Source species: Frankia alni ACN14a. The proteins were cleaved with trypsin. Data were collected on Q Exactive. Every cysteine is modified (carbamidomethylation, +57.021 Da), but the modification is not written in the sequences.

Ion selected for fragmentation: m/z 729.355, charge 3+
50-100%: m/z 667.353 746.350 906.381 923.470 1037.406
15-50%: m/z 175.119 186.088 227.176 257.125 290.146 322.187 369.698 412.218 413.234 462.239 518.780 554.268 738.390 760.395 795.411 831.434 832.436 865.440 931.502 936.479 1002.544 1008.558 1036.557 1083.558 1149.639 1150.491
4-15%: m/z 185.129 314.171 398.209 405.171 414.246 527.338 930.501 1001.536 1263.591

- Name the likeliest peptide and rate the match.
  DRGGPALAGQLLMCPMLDDR (high, 99%)

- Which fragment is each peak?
  - 175.119: y1+
- 186.088: internal-GQ
- 227.176: internal-LL
- 257.125: internal-AGQ
- 290.146: y2+
- 369.698: b8++
- 398.209: b9++
- 405.171: y3+
- 462.239: b10++
- 518.780: b11++
- 554.268: b6+
- 667.353: b7+
- 738.390: b8+
- 746.350: y6+
- 795.411: b9+
- 906.381: y7+
- 923.470: b10+
- 1008.558: a11+
- 1036.557: b11+
- 1149.639: b12+
- 1263.591: y10+
Apparently also in the isolation window: LAAGDVITQVGGVAVATQDQLR, charge 3, m/z 728.07; its peaks: b2+ 185.129, y6+ 760.395, y7+ 831.434, y8+ 930.501, y9+ 1001.536